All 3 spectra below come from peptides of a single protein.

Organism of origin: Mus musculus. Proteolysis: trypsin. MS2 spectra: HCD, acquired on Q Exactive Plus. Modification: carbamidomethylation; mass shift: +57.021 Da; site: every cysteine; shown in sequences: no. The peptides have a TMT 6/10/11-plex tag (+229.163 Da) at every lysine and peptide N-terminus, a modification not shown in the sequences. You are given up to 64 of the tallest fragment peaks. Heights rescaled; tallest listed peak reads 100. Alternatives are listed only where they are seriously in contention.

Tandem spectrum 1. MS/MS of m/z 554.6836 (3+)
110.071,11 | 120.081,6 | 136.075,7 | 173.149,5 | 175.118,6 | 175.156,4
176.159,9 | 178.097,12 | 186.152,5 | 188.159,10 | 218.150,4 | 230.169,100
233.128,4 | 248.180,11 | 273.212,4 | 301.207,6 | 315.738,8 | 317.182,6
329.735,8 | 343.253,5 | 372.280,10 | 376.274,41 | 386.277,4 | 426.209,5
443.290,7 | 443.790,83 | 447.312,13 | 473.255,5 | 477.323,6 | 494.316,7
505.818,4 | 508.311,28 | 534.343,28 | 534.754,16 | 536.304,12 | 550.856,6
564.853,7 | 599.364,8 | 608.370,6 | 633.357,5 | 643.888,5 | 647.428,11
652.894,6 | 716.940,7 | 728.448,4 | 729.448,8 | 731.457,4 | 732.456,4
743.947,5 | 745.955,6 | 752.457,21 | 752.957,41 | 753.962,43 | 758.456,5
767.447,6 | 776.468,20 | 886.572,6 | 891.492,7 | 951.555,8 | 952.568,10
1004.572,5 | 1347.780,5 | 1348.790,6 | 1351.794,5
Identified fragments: 376.274 y1, 447.312 y2, 534.343 y3, 647.428 y4, 776.468 y5, 891.492 y6, 1004.572 y7, 301.207 b1, 329.735 b2^2, 386.277 b3^2, 886.572 b4, 443.790 b4^2, 508.311 b5^2, 564.853 b6^2, 608.370 b7^2, 643.888 b8^2, 758.456 y5-18, 599.364 b7-18^2, 273.212 a1, 230.169 whole tag
Best candidate: AKLDELSAK (0.99)

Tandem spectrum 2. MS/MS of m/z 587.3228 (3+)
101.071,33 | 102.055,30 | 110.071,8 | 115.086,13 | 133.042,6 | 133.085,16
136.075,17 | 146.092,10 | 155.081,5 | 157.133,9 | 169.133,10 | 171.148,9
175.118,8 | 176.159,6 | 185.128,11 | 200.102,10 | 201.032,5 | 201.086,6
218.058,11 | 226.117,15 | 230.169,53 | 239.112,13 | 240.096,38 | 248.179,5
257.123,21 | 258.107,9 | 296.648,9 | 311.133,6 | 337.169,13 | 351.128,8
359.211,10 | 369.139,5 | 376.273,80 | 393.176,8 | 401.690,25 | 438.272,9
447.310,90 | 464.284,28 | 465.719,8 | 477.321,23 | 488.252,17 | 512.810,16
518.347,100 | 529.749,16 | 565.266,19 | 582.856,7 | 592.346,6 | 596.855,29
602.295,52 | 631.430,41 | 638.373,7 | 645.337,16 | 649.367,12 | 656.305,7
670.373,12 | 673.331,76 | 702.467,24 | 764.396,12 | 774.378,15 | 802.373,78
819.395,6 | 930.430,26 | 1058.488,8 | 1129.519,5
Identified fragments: 376.273 y1, 447.310 y2, 518.347 y3, 631.430 y4, 702.467 y5, 359.211 b1, 488.252 b2, 602.295 b3, 673.331 b4, 802.373 b5, 930.430 b6, 1058.488 b7, 1129.519 b8, 656.305 b4-17, 645.337 a4, 774.378 a5, 157.133 int. AL-28, 185.128 int. AL, 200.102 int. QA, 201.086 int. AE, 240.096 int. EQ-18, 257.123 int. QQ, 258.107 int. EQ, 101.071 immonium Q, 102.055 immonium E, 230.169 whole tag
Best candidate: EENAEQQALAAK (0.99)

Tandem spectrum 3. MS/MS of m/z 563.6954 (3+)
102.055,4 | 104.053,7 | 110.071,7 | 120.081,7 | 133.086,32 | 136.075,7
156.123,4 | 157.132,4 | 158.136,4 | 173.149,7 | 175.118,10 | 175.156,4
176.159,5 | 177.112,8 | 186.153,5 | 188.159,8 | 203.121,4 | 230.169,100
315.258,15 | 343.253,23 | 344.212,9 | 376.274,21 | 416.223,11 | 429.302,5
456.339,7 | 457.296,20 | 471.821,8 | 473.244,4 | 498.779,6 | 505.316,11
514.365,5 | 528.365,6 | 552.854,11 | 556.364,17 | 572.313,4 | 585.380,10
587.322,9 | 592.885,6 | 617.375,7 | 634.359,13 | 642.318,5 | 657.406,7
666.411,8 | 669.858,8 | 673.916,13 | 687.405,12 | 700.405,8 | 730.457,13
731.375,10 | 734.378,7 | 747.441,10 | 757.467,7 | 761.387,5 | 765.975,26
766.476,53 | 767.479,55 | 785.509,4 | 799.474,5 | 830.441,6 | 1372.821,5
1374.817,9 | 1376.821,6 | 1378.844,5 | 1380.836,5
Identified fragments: 376.274 y1, 505.316 y2, 634.359 y3, 747.441 y4, 552.854 y5^2, 617.375 y6^2, 673.916 y7^2, 343.253 b1, 456.339 b2, 585.380 b3, 471.821 b4^2, 528.365 b5^2, 592.885 b6^2, 657.406 b7^2, 315.258 a1, 102.055 immonium E, 230.169 whole tag
Best candidate: LLEKIEEK (0.99)

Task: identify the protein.
Structural maintenance of chromosomes protein 3 (Smc3, Q9CW03).

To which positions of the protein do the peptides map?
AKLDELSAK (237-245), LLEKIEEK (333-340), EENAEQQALAAK (475-486).

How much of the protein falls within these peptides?
29 of 1217 residues; coverage 2%.